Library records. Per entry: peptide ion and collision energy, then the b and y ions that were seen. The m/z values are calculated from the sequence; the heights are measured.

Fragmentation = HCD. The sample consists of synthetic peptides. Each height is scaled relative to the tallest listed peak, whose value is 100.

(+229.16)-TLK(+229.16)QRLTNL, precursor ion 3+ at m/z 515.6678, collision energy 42
132.102	12	y1
246.145	9	y2
331.218	30	b1
347.193	1	y3
401.284	100	b3++
444.302	14	b2
465.313	46	b4++
543.363	5	b5++
551.351	9	y7++
607.893	11	y8++
616.378	8	y5
650.429	4	b7++
707.451	3	b8++
744.436	5	y6

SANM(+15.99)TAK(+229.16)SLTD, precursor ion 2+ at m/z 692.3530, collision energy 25
235.092	56	y2
273.119	18	b3
420.155	47	b4
435.209	19	y4
475.252	60	b7++
518.768	56	b8++
556.297	21	y8++
575.310	86	b9++
613.318	95	y9++
625.834	100	b10++
792.466	68	y5
863.504	95	y6
949.497	54	b7
964.551	79	y7
1149.614	20	b9

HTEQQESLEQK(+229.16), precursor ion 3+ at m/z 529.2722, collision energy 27
252.671	10	y2++
312.640	10	b5++
317.192	15	y3++
376.276	64	y1
377.162	17	b6++
420.678	38	b7++
504.334	100	y2
624.274	14	b5
633.377	84	y3
746.461	14	y4
753.316	26	b6
833.493	16	y5
840.348	33	b7
953.432	19	b8

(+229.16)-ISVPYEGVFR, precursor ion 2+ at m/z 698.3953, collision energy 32
175.119	80	y1
322.187	4	y2
343.254	94	b1
430.286	43	b2
478.277	56	y4
529.355	78	b3
607.320	4	y5
626.407	2	b4
770.383	3	y6
789.471	13	b5
867.436	78	y7
918.513	27	b6
966.504	15	y8
975.535	31	b7
1053.536	100	y9
1074.603	24	b8
1221.672	22	b9

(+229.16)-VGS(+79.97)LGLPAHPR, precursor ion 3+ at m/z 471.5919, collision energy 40
175.119	44	y1
205.119	11	y3++
240.638	3	y4++
272.172	38	y2
289.164	28	y5++
329.239	12	b1
386.260	10	b2
409.231	22	y3
480.268	35	y4
553.258	2	b3
577.320	100	y5
690.405	2	y6
723.364	15	b5
747.426	2	y7
836.448	1	b6

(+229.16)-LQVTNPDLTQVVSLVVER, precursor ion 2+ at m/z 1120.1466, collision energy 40
175.119	31	y1
304.162	5	y2
343.254	66	b1
403.230	7	y3
471.313	100	b2
502.298	7	y4
570.381	36	b3
615.382	6	y5
671.429	29	b4
702.414	13	y6
785.472	48	b5
801.483	10	y7
882.525	2	b6
900.551	7	y8
997.552	26	b7
1028.610	9	y9
1110.636	9	b8
1129.658	11	y10
1211.683	8	b9
1242.742	55	y11
1339.742	5	b10
1357.769	6	y12
1438.810	3	b11
1454.821	46	y13
1537.879	2	b12
1568.864	13	y14
1669.912	20	y15
1768.980	7	y16
1897.039	6	y17